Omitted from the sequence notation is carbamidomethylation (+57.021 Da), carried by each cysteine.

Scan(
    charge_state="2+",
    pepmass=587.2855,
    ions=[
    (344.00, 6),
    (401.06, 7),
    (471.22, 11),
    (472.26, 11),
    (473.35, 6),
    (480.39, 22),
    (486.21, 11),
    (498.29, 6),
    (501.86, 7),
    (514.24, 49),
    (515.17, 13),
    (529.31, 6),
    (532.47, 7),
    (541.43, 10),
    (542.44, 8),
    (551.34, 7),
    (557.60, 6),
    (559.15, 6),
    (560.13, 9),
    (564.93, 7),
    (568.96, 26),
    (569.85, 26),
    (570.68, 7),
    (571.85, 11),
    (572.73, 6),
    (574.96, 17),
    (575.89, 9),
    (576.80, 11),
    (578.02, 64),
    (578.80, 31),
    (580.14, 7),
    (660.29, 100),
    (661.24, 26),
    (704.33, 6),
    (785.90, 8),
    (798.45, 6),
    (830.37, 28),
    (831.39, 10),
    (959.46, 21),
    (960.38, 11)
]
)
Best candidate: DVEGLPEETGK
Posterior probability: 0.99
Modified residues: none
Molecular formula: C49H80N12O21
Calculated mass: 1172.5561 Da
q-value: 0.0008
Protein match: Nucleosome assembly protein (KP509_17G078800, A0A8T2SZV1)
Taxon: Ceratopteris richardii
Precursor neutral mass: 1172.556 Da
Residues whose order the peaks leave open: D1-V2, P6-K11
Identified fragments: 660.29 (y6) | 578.02 (parent-18^2) | 514.24 (b5) | 830.37 (y8) | 661.24 (y6 13C) | 480.39 (y9^2) | 959.46 (y9) | 515.17 (b5 13C) | 486.21 (a5) | 960.38 (y9 13C) | 831.39 (y8 13C) | 401.06 (b4) | 344.00 (b3)

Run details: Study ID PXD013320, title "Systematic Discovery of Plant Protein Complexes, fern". Sample: Ceratopteris richardii. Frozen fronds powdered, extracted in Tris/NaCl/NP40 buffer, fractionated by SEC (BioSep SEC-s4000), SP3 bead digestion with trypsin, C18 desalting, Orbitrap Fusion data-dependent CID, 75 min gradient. Recorded for this sample: run type: fraction series; material: frond extract; extract: native extract, size exclusion chromatography. The proteins had been digested by trypsin. The data come from Orbitrap Fusion. Fragment m/z values are accurate only to about 0.5.